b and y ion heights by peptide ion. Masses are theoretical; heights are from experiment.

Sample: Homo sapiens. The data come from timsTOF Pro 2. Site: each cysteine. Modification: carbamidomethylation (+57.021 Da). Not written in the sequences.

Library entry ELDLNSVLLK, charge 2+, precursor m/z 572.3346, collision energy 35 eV
260.197: 47 "y2"
373.281: 90 "y3"
472.349: 100 "y4"
559.381: 25 "y5"
673.424: 34 "y6"
786.508: 94 "y7"
901.535: 64 "y8"

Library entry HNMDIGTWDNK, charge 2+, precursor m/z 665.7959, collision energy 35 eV
261.156: 44 "y2"
376.183: 49 "y3"
383.150: 41 "b3"
498.177: 100 "b4"
562.262: 83 "y4"
611.261: 46 "b5"
663.310: 38 "y5"
668.282: 23 "b6"
720.331: 59 "y6"
769.330: 65 "b7"
833.415: 34 "y7"
948.442: 64 "y8"
955.409: 43 "b8"
1070.436: 54 "b9"
1079.483: 68 "y9"
1184.479: 38 "b10"
1193.526: 8 "y10"

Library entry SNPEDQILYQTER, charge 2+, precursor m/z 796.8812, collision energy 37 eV
405.209: 41 "y3"
428.178: 27 "b4"
533.268: 22 "y4"
543.205: 33 "b5"
671.263: 32 "b6"
696.331: 100 "y5"
784.347: 29 "b7"
809.415: 44 "y6"
897.431: 31 "b8"
922.499: 4 "y7"
1050.558: 11 "y8"
1165.585: 18 "y9"
1188.553: 31 "b10"
1294.627: 29 "y10"
1391.680: 4 "y11"

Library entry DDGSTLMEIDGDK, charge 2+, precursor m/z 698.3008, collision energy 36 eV
319.161: 57 "y3"
375.115: 77 "b4"
434.188: 75 "y4"
547.272: 77 "y5"
676.315: 41 "y6"
720.287: 69 "b7"
807.355: 100 "y7"
920.439: 79 "y8"
1021.487: 27 "y9"
1108.519: 44 "y10"
1165.541: 9 "y11"

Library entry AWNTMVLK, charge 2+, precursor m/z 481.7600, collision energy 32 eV
258.124: 100 "b2"
260.197: 80 "y2"
490.306: 64 "y4"
591.353: 86 "y5"
705.396: 62 "y6"

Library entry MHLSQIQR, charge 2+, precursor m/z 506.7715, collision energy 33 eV
269.107: 28 "b2"
382.191: 34 "b3"
416.262: 43 "y3"
631.352: 83 "y5"
744.436: 100 "y6"
881.495: 12 "y7"

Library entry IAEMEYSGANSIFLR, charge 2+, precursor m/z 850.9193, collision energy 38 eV
314.171: 95 "b3"
435.271: 16 "y3"
445.212: 26 "b4"
548.355: 5 "y4"
574.254: 23 "b5"
635.388: 18 "y5"
737.317: 23 "b6"
749.430: 28 "y6"
820.468: 45 "y7"
824.349: 25 "b7"
877.489: 60 "y8"
881.371: 25 "b8"
952.408: 11 "b9"
964.521: 100 "y9"
1066.451: 22 "b10"
1127.584: 21 "y10"
1153.483: 11 "b11"
1256.627: 55 "y11"
1387.667: 19 "y12"
1516.710: 8 "y13"

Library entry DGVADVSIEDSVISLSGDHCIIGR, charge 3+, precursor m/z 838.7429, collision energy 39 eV
232.140: 18 "y2"
272.124: 58 "b3"
343.161: 35 "b4"
345.224: 17 "y3"
378.203: 2 "y6++"
435.716: 3 "y7++"
458.188: 72 "b5"
458.309: 4 "y4"
464.227: 5 "y8++"
507.743: 3 "y9++"
557.257: 36 "b6"
564.285: 3 "y10++"
607.801: 8 "y11++"
618.339: 8 "y5"
644.289: 15 "b7"
664.343: 17 "y12++"
713.877: 5 "y13++"
755.398: 15 "y6"
757.373: 14 "b8"
757.393: 17 "y14++"
814.907: 15 "y15++"
870.425: 13 "y7"
879.428: 44 "y16++"
886.415: 3 "b9"
927.447: 27 "y8"
935.970: 24 "y17++"
948.945: 2 "b19++"
979.486: 100 "y18++"
1001.442: 1 "b10"
1014.479: 32 "y9"
1028.960: 2 "b20++"
1029.020: 52 "y19++"
1086.534: 24 "y20++"
1088.474: 3 "b11"
1122.052: 52 "y21++"
1127.563: 11 "y10"
1170.555: 1 "b23++"
1171.586: 1 "y22++"
1187.543: 2 "b12"
1214.595: 25 "y11"
1300.627: 5 "b13"
1327.679: 16 "y12"
1426.747: 1 "y13"
1500.743: 1 "b15"
1513.779: 2 "y14"
1587.775: 1 "b16"
1628.806: 2 "y15"

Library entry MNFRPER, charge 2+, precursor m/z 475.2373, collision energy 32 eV
246.091: 40 "b2"
393.159: 32 "b3"
401.214: 100 "y3"
549.260: 37 "b4"
557.315: 27 "y4"
646.313: 30 "b5"
775.356: 34 "b6"
818.427: 37 "y6"

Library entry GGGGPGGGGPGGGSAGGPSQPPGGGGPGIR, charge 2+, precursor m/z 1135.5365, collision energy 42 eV
440.189: 26 "b7"
499.299: 100 "y5"
864.469: 71 "y10"
1037.440: 29 "b16"
1176.612: 48 "y13"
1233.633: 18 "y14"

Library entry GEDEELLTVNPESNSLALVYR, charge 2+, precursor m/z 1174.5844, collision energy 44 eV
338.182: 66 "y2"
437.251: 42 "y3"
550.335: 32 "y4"
560.183: 100 "b5"
621.372: 48 "y5"
673.268: 18 "b6"
734.456: 31 "y6"
786.352: 74 "b7"
821.488: 77 "y7"
887.399: 44 "b8"
986.468: 38 "b9"
1022.563: 33 "y9"
1100.511: 9 "b10"
1197.563: 8 "b11"
1248.658: 18 "y11"
1362.701: 48 "y12"
1461.770: 45 "y13"
1562.817: 25 "y14"
1675.901: 10 "y15"

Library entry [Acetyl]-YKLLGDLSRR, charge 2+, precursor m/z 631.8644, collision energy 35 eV
334.176: 97 "b2"
646.363: 89 "y5"
703.385: 12 "y6"
732.393: 42 "b6"
816.469: 86 "y7"
845.477: 100 "b7"
929.553: 81 "y8"